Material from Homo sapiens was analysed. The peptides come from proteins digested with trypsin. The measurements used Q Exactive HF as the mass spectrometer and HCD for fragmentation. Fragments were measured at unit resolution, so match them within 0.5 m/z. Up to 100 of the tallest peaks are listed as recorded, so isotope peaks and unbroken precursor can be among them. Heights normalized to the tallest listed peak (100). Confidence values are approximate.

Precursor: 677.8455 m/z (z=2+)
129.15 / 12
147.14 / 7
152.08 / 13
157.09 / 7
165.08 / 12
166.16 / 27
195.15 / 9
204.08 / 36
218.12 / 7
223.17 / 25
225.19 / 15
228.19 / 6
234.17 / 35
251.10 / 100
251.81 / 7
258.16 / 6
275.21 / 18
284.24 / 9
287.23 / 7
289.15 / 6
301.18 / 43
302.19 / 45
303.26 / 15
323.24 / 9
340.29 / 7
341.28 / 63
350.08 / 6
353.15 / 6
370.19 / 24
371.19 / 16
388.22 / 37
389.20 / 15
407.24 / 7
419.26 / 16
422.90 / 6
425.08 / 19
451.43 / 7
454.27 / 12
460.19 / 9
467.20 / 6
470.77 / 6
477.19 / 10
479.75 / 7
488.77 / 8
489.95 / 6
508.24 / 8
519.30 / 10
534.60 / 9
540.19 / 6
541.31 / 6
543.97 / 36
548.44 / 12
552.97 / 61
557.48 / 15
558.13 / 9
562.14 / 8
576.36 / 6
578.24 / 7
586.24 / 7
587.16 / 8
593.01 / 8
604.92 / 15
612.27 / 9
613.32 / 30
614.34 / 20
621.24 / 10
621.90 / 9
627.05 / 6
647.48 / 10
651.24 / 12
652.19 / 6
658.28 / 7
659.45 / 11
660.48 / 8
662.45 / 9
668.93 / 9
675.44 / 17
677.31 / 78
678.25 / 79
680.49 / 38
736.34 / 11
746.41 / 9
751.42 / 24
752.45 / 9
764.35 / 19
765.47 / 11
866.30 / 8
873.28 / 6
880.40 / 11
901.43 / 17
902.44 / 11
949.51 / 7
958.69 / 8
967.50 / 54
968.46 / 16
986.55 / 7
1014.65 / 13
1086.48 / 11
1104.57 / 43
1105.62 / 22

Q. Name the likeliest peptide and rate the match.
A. LHHSEAPELHGK
P(correct): 0.99

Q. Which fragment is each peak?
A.
m/z 129.15: y1-H2O
m/z 147.14: y1
m/z 204.08: y2
m/z 223.17: a2
m/z 251.10: b2
m/z 323.24: y3-H2O
m/z 341.28: y3
m/z 370.19: b3-H2O
m/z 388.22: b3
m/z 454.27: y4
m/z 552.97: y10++
m/z 586.24: b5-H2O
m/z 668.93: precursor-H2O++
m/z 675.44: b6
m/z 680.49: y6
m/z 751.42: y7
m/z 752.45: y7 isotope
m/z 880.40: y8
m/z 901.43: b8
m/z 902.44: b8 isotope
m/z 949.51: y9-H2O
m/z 967.50: y9
m/z 968.46: y9 isotope
m/z 986.55: a9
m/z 1014.65: b9
m/z 1104.57: y10
m/z 1105.62: y10 isotope

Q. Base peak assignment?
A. m/z 251.10 is identified as b2, representing the first 2 residues (LH), charge 1+.

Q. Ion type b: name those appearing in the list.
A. b2, b3, b6, b8 and b9.

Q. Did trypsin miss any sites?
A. No.